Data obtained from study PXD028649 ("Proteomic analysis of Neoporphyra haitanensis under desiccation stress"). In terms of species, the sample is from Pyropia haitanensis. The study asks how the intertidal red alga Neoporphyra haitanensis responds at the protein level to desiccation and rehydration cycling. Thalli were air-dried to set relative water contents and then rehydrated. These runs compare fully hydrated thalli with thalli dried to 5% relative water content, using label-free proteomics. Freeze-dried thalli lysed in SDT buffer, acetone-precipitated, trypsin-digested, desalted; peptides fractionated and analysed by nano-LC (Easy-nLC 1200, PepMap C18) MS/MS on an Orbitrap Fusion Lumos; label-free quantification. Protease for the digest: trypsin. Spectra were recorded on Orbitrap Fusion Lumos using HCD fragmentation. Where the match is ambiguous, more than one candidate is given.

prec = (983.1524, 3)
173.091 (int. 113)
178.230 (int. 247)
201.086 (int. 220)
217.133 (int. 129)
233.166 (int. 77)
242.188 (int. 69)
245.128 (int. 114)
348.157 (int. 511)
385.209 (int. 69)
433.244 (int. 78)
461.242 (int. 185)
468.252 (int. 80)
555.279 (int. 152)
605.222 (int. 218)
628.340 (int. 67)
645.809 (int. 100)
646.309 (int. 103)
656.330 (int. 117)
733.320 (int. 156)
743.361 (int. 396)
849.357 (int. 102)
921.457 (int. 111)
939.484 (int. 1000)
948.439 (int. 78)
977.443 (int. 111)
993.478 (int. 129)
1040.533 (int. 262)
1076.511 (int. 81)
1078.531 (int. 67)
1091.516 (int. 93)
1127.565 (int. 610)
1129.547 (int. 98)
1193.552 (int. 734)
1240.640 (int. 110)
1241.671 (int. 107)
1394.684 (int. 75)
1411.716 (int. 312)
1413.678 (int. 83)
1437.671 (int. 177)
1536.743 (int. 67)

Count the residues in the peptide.
27 residues in total.

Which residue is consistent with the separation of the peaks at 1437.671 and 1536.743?
The two peaks differ by 99.072; this matches valine (V), residue mass 99.068.

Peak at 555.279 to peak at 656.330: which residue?
Measured gap 101.051 versus residue mass 101.048: a match to threonine (T).

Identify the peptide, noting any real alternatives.
AEFIKPYNDDPFVGNLSTPVSTSSFSK
Assignment confidence: near certain

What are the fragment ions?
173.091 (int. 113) a2
178.230 (int. 247) n/a
201.086 (int. 220) b2
217.133 (int. 129) int. PF-CO
233.166 (int. 77) n/a
242.188 (int. 69) int. IK
245.128 (int. 114) int. PF
348.157 (int. 511) b3
385.209 (int. 69) int. STPV
433.244 (int. 78) a4
461.242 (int. 185) b4
468.252 (int. 80) y4
555.279 (int. 152) y5
605.222 (int. 218) int. PYNDD
628.340 (int. 67) n/a
645.809 (int. 100) b11^2+
646.309 (int. 103) b11^2+ isotope
656.330 (int. 117) y6
733.320 (int. 156) n/a
743.361 (int. 396) y7
849.357 (int. 102) n/a
921.457 (int. 111) n/a
939.484 (int. 1000) y9
948.439 (int. 78) n/a
977.443 (int. 111) n/a
993.478 (int. 129) n/a
1040.533 (int. 262) y10
1076.511 (int. 81) n/a
1078.531 (int. 67) b9
1091.516 (int. 93) n/a
1127.565 (int. 610) y11
1129.547 (int. 98) n/a
1193.552 (int. 734) b10
1240.640 (int. 110) y12
1241.671 (int. 107) n/a
1394.684 (int. 75) y14-NH3
1411.716 (int. 312) y14
1413.678 (int. 83) n/a
1437.671 (int. 177) b12
1536.743 (int. 67) b13

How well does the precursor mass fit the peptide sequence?
Calc. m/z 983.1502, error +2.3 ppm.

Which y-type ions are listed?
y4, y5, y6, y7, y9, y10, y11, y12 and y14.

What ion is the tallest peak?
The ion at m/z 939.484 is y9, corresponding to the last 9 residues (PVSTSSFSK), charge 1+.

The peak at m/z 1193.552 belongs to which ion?
The ion b10 accounts for m/z 1193.552: the first 10 residues (AEFIKPYNDD), charge 1+.